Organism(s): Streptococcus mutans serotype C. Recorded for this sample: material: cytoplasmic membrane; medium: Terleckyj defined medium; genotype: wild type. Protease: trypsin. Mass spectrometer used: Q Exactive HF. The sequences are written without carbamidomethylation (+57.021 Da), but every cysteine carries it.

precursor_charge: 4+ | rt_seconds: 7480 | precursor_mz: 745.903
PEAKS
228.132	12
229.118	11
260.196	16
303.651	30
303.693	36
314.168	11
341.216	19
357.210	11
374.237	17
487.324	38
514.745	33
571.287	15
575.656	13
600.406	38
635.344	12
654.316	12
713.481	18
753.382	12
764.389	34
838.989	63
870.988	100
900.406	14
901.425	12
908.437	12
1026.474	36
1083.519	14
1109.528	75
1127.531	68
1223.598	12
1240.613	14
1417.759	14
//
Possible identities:
* IDGVLHEFDTIPGVREDVM(ox)QIILNIK	90%
PTMs: oxidation on M19
Formula: C133H218N34O41S
Monoisotopic mass: 2979.5739 Da
Explained intensity: 74%
Bonds covered: 12 of 25
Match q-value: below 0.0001
Source protein: DNA-directed RNA polymerase subunit alpha (rpoA, Q8DS36)
Residues: 56-81
Measured neutral mass: 2979.583 Da
Identified fragments: {"228.13": "int LN", "229.12": "b(2)", "260.20": "y(2)", "341.22": "int ILN", "357.21": "y(3)-NH3", "374.24": "y(3)", "487.32": "y(4)", "600.41": "y(5)", "635.34": "b(6)", "654.32": "int PGVRED", "713.48": "y(6)", "764.39": "b(7)", "838.99": "y(15)-CH4SO 2+", "870.99": "y(15) 2+", "1026.47": "b(9)", "1109.53": "b(10)-H2O", "1127.53": "b(10)", "1240.61": "b(11)", "1417.76": "b(25) 2+"}